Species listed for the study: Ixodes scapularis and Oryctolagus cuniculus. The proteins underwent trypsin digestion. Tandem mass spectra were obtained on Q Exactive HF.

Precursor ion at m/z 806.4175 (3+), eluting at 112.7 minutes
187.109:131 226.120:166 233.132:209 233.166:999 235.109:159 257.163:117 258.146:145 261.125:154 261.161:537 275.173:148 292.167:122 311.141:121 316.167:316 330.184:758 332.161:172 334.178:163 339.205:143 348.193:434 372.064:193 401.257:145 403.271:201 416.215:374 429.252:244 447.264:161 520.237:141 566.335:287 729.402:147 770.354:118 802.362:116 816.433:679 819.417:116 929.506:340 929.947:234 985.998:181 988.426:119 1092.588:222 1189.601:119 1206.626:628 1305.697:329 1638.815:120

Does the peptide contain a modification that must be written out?
No.

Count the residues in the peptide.
Length: 20 residues.

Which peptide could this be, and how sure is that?
1. IFSVLGYSNMVNYISYYKQK (confidence 99%)

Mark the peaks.
187.109 → int SV
233.166 → a2
235.109 → int FS
257.163 → y2-H2O
258.146 → y2-NH3
261.161 → b2
275.173 → y2
292.167 → int YK
316.167 → int FSV-H2O
330.184 → b3-H2O
334.178 → int FSV
348.193 → b3
403.271 → y3
429.252 → b4-H2O
447.264 → b4
566.335 → y4
729.402 → y5
816.433 → y6
819.417 → y13++
929.506 → y7
985.998 → y16++
1092.588 → y8
1189.601 → y9-NH3
1206.626 → y9
1305.697 → y10

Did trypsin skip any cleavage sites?
1 altogether: after K18.

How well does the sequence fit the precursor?
m/z (calc) = 806.4118; error = +7.0 ppm.

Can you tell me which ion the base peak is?
It is a2 at m/z 233.166: the first 2 residues (IF), charge 1+, minus CO.

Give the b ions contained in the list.
b2, b3 and b4.